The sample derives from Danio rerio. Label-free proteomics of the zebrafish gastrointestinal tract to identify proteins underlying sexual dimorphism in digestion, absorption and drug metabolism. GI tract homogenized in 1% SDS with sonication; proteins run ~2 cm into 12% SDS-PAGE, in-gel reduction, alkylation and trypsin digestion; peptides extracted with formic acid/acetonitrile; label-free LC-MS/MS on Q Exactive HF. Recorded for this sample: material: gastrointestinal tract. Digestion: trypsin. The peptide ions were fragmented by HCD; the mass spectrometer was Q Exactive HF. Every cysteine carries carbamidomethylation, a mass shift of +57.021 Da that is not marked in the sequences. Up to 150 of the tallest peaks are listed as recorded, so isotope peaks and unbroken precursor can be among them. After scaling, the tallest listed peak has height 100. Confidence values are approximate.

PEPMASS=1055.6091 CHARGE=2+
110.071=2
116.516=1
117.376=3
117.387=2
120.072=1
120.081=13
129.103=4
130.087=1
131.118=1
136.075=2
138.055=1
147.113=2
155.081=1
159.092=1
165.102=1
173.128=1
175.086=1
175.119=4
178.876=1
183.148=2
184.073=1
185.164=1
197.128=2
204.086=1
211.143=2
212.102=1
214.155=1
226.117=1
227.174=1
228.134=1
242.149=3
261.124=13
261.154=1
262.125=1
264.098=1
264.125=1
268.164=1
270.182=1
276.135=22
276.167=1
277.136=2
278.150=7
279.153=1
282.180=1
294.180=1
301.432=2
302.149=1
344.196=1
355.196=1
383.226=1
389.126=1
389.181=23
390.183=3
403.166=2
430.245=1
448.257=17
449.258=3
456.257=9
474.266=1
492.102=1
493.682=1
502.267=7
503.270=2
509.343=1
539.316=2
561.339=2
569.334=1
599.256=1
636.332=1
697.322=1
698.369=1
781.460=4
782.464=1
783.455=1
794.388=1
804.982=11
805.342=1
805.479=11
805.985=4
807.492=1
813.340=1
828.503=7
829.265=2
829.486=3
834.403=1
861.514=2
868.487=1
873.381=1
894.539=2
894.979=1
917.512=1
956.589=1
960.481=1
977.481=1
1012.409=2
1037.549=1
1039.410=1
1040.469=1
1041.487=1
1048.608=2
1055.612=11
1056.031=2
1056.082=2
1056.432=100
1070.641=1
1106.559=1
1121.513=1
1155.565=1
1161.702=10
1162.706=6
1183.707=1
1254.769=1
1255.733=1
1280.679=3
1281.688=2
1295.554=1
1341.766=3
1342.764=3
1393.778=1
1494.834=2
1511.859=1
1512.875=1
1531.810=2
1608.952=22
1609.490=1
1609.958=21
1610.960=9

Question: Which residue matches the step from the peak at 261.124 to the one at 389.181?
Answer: The residue matching the gap of 128.057 is glutamine (Q), residue mass 128.059.

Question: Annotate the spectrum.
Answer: 147.113 [y1]; 294.180 [y2]; 448.257 [y4]; 561.339 [y5]; 828.503 [y8]; 956.589 [y9]; 1070.641 [y10]; 1183.707 [y11]; 1254.769 [y12]; 1341.766 [y13]; 1608.952 [y16]; 804.982 [y16++]; 861.514 [y17++]; 261.124 [b2]; 389.181 [b3]; 502.267 [b4]; 129.103 [y1-H2O]; 130.087 [y1-NH3]; 430.245 [y4-H2O]; 1055.612 [precursor++]; 155.081 [int(PG)]; 183.148 [int(IP-CO)]; 211.143 [int(IP)]; 214.155 [int(QI-CO)]; 227.174 [int(LI)]; 228.134 [int(LN)]; 242.149 [int(QI)]; 268.164 [int(IPG)]; 276.135 [int(FQ)]; 302.149 [int(PGF)]; 355.196 [int(PGLS)]; 539.316 [int(PGLSAL)]; 120.081 [imm(F)]; 262.125 [b2 isotope]; 277.136 [int(FQ) isotope]; 390.183 [b3 isotope]; 449.258 [y4 isotope]; 503.270 [b4 isotope]; 805.479 [y16++ isotope]; 805.985 [y16++ 2nd isotope]; 1342.764 [y13 isotope]; 1609.958 [y16 isotope]; 1610.960 [y16 2nd isotope]

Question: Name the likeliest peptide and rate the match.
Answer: (ac)-AFQIPGLSALNKPGLIPGFK
Assignment confidence: confident